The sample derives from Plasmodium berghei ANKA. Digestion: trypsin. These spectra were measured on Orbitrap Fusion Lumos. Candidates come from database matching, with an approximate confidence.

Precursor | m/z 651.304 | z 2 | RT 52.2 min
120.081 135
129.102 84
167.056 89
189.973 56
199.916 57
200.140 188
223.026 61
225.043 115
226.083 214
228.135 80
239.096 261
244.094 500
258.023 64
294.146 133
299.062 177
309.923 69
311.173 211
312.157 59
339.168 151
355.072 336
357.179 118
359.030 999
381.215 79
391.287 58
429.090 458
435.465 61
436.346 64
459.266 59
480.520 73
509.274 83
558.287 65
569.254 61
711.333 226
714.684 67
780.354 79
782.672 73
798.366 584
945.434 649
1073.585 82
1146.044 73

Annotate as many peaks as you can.
y3+ +FSK (381.215), y4+ +Q (509.274), y6+ +SD (711.333), y7+ +S (798.366), y8+ +F (945.434), b2+ +EN (244.094), b3+ +I (357.179), y1-H2O+ (129.102), y7-H2O+ (780.354), b2-H2O+ (226.083), b3-H2O+ (339.168), immonium F (120.081)

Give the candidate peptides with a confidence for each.
ENIFSSDQFSK (prob. 99%)

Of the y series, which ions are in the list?
y3, y4, y6, y7 and y8.

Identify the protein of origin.
Serine/threonine protein kinase, putative (PBANKA_1306900, A0A509AP72), residues 1092 to 1102.